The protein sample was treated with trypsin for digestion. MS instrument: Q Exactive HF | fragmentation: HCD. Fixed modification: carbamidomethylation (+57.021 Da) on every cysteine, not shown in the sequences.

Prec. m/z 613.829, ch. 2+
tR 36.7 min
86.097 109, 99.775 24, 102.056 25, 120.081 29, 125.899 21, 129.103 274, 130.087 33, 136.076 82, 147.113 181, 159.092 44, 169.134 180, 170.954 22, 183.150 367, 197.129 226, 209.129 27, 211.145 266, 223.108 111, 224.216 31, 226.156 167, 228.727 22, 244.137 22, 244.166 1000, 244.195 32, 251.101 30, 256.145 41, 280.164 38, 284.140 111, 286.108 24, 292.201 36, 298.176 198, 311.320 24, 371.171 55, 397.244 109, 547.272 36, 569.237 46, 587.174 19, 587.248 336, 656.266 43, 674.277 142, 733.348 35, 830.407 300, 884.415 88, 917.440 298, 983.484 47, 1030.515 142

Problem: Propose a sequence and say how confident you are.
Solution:
1. VPLSPWSTDPK 99%

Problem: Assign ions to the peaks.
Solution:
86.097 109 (immonium L/I), 99.775 24 (?), 102.056 25 (?), 120.081 29 (?), 125.899 21 (?), 129.103 274 (y1-H2O), 130.087 33 (y1-NH3), 136.076 82 (?), 147.113 181 (y1), 159.092 44 (immonium W), 169.134 180 (a2), 170.954 22 (?), 183.150 367 (int PL-CO), 197.129 226 (b2), 209.129 27 (?), 211.145 266 (int PL), 223.108 111 (?), 224.216 31 (?), 226.156 167 (y2-H2O), 228.727 22 (?), 244.137 22 (?), 244.166 1000 (y2), 244.195 32 (?), 251.101 30 (?), 256.145 41 (int PW-CO), 280.164 38 (int PLS-H2O), 284.140 111 (int PW), 286.108 24 (?), 292.201 36 (b3-H2O), 298.176 198 (int PLS), 311.320 24 (?), 371.171 55 (int SPW), 397.244 109 (b4), 547.272 36 (y5), 569.237 46 (?), 587.174 19 (?), 587.248 336 (int PWSTD), 656.266 43 (?), 674.277 142 (?), 733.348 35 (y6), 830.407 300 (y7), 884.415 88 (?), 917.440 298 (y8), 983.484 47 (b9), 1030.515 142 (y9)